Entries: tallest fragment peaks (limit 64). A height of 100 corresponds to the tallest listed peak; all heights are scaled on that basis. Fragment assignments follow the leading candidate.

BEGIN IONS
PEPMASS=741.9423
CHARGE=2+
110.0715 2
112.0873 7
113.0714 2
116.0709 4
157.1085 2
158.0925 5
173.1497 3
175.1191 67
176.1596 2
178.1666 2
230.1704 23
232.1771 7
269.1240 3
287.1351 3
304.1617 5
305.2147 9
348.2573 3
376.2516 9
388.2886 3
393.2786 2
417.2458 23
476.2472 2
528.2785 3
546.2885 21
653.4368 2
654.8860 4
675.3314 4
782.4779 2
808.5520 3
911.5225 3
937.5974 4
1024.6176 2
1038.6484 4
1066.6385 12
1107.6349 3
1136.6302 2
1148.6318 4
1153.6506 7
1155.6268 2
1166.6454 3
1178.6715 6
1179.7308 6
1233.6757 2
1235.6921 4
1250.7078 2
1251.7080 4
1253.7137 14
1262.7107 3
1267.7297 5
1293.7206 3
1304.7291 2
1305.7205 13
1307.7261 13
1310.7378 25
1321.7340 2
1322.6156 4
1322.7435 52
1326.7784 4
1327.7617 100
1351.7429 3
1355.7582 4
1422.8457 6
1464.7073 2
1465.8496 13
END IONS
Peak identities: y1 = 175.1191 | y2 = 304.1617 | y3 = 417.2458 | y4 = 546.2885 | y5 = 675.3314 | y6 = 1107.6349 | b1 = 376.2516 | b2 = 808.5520 | b3 = 937.5974 | b4 = 1066.6385 | b5 = 1179.7308 | b6 2+ = 654.8860 | y1-H2O = 157.1085 | y1-NH3 = 158.0925 | y2-NH3 = 287.1351 | y4-H2O = 528.2785 | a1 = 348.2573 | a4 = 1038.6484 | imm(R-NH3) = 112.0873 | cleaved tag = 305.2147
First choice: (+304.21)-AK(+304.21)EELER
Estimated confidence: 99%
Chemical formula: C52[13C]14H113N13[15N]4O20
Intensity explained: 35%
Bond coverage: 6 of 6
Residues whose order the peaks leave open: none

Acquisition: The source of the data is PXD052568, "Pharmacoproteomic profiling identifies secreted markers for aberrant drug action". Organism(s): Homo sapiens. The sample: strain: HepaRG. Protein cleavage by trypsin.